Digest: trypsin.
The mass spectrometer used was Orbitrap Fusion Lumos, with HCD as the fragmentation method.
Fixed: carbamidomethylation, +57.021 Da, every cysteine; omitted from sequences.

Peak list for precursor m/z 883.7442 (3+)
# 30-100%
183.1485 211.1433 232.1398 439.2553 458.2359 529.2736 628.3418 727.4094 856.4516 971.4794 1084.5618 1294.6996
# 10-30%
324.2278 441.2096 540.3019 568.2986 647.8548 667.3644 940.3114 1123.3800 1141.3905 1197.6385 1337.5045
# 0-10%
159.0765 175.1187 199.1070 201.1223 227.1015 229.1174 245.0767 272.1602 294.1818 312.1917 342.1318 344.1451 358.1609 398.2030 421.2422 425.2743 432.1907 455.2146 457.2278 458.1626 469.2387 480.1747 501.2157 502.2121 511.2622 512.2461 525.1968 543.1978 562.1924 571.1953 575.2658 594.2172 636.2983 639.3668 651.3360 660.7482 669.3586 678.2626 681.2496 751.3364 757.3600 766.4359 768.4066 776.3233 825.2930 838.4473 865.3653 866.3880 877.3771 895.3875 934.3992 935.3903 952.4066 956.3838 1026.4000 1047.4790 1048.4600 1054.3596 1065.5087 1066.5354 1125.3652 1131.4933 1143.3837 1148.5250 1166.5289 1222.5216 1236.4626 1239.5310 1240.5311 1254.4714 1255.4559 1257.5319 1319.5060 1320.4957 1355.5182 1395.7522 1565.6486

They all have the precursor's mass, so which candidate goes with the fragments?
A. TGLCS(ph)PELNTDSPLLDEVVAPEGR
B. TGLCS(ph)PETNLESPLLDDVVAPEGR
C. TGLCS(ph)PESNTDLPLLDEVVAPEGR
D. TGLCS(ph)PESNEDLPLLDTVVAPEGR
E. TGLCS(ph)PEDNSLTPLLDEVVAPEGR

Select E (TGLCS(ph)PEDNSLTPLLDEVVAPEGR). How many b and y ions match? 18 for A, 10 for B, 18 for C, 10 for D and 22 for E.

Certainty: secure
Peak labels:
b2	159.0765
y1	175.1187
internal PL-CO	183.1485
internal TP	199.1070
internal SL	201.1223
internal PL	211.1433
internal PE	227.1015
internal LD	229.1174
y2	232.1398
internal ED	245.0767
b3	272.1602
internal LTP-H2O	294.1818
internal LTP	312.1917
internal PLL	324.2278
internal PED	342.1318
internal DEV	344.1451
internal LDE	358.1609
internal LTPL	425.2743
b4	432.1907
internal PLLD	439.2553
y4-NH3	441.2096
internal LDEV	457.2278
y4	458.2359
b5-H3PO4	501.2157
y5-H2O	511.2622
y5-NH3	512.2461
y5	529.2736
internal PLLDE	568.2986
y6	628.3418
y12++	647.8548
internal PLLDEV	667.3644
y7	727.4094
y8-H2O	838.4473
y8	856.4516
b8	940.3114
b9-H3PO4	956.3838
y9	971.4794
b9	1054.3596
y10	1084.5618
b10-H2O	1123.3800
b10	1141.3905
y11	1197.6385
b11-H2O	1236.4626
b11	1254.4714
b12-H3PO4	1257.5319
y12	1294.6996
b12-H2O	1337.5045
b12	1355.5182
y13	1395.7522
b14	1565.6486